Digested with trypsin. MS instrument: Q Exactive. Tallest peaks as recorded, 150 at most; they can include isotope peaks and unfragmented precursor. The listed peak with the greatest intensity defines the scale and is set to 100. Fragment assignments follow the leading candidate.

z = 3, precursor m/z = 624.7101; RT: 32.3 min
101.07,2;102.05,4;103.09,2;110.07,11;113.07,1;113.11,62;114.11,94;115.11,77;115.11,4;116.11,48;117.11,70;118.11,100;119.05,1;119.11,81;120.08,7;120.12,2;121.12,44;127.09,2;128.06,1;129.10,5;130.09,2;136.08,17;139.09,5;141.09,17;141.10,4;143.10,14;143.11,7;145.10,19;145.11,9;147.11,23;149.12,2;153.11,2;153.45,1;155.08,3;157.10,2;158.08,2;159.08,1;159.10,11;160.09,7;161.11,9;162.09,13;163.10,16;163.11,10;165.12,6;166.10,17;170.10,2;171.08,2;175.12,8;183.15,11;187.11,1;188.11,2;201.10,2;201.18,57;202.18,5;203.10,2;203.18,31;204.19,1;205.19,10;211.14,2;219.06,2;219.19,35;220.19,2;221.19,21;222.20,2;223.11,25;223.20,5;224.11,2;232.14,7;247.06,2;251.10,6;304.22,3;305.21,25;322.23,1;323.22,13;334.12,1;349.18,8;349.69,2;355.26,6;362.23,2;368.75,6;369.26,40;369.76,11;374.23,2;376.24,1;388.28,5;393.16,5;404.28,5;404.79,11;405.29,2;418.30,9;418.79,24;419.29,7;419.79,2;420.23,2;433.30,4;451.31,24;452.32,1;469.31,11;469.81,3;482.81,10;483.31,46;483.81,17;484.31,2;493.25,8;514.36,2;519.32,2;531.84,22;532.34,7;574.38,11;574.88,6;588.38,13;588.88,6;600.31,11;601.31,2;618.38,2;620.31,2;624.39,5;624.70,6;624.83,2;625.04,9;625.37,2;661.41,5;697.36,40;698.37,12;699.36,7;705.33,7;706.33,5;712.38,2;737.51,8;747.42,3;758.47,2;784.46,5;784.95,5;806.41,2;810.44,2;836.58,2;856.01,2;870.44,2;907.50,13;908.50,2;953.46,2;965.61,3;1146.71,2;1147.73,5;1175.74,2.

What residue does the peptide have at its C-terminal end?
Lysine (K)

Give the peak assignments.
118.11  tag reporter
114.11  tag reporter
119.11  tag reporter
115.11  tag reporter
117.11  tag reporter
113.11  tag reporter
116.11  tag reporter
483.31  b3 2+
121.12  tag reporter
697.36  y3
369.26  b1 2+
305.21  cleaved tag
451.31  y1
418.79  b2 2+
531.84  b4 2+
483.81  b3 2+ iso1
907.50  y5
588.38  b5 2+
698.37  y3 iso1
600.31  y2
369.76  b1 2+ iso1
625.04  prec 3+ iso1
737.51  b1
349.18  y3 2+
532.34  b4 2+ iso1
419.29  b2 2+ iso1
624.70  prec 3+
588.88  b5 2+ iso1
102.05  immonium E
433.30  y1-H2O
115.11  tag reporter
965.61  b3
810.44  y4
349.69  y3 2+ iso1
484.31  b3 2+ iso2
908.50  y5 iso1
419.79  b2 2+ iso2
1175.74  b5
625.37  prec 3+ iso2
836.58  b2
601.31  y2 iso1
120.12  tag reporter
452.32  y1 iso1

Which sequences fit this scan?
1) (itraq8)-K(itraq8)VEPLPC(mmts)K(itraq8)	confident

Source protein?
Uncharacterized protein (T4A_3800, A0A0V1EAE6), residues 41 to 48 (shared; other genes: 2).

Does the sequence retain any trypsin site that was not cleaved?
Yes: after K1 (1 in all).